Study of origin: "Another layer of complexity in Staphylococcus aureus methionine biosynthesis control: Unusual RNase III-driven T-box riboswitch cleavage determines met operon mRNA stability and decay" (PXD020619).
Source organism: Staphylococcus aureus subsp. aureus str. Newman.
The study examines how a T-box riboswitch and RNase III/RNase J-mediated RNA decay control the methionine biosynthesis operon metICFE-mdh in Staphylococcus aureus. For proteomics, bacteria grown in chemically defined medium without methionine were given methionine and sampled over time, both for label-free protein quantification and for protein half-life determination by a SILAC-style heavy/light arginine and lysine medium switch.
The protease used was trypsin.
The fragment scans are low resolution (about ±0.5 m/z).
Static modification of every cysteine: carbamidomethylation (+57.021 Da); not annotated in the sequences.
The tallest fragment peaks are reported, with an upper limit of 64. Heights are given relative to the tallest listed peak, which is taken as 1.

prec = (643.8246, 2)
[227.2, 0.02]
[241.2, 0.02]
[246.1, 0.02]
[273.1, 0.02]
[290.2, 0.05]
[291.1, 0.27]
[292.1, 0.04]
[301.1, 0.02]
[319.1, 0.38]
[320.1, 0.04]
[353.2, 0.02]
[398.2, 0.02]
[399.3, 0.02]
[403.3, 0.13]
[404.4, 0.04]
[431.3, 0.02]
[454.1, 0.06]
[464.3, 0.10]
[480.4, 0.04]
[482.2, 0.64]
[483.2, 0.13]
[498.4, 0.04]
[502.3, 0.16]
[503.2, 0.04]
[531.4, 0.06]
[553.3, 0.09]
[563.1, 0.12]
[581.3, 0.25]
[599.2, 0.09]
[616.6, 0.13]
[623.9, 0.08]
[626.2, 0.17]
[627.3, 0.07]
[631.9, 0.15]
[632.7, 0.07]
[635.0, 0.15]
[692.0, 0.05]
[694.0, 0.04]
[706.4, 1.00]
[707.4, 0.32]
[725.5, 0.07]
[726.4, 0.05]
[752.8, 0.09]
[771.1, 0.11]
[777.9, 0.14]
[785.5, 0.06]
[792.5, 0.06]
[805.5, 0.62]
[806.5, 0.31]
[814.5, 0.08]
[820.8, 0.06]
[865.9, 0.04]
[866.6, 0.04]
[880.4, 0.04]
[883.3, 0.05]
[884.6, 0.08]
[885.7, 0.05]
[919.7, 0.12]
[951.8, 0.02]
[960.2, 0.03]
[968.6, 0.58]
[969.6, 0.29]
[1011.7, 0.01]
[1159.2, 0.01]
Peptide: (+26)-EYYVGFVIDR, 0.80; alternatively none of these, 0.20
Annotation:
| m/z | ion |
|---|---|
| 290.2 | y2 +DR |
| 403.3 | y3 +I |
| 502.3 | y4 +V |
| 706.4 | y6 +GF |
| 805.5 | y7 +V |
| 968.6 | y8 +Y |
| 319.1 | b2 +(+26)-EY |
| 482.2 | b3 +Y |
| 581.3 | b4 +V |
| 785.5 | b6 +GF |
| 884.6 | b7 +V |
| 273.1 | y2-NH3 |
| 301.1 | b2-H2O |
| 464.3 | b3-H2O |
| 563.1 | b4-H2O |
| 866.6 | b7-H2O |
| 291.1 | a2 |
| 454.1 | a3 |
| 553.3 | a4 |
| 635.0 | parent-H2O++ |
| 404.4 | y3 isotope |
| 483.2 | b3 isotope |
| 503.2 | y4 isotope |
| 707.4 | y6 isotope |
| 806.5 | y7 isotope |
| 885.7 | b7 isotope |
| 969.6 | y8 isotope |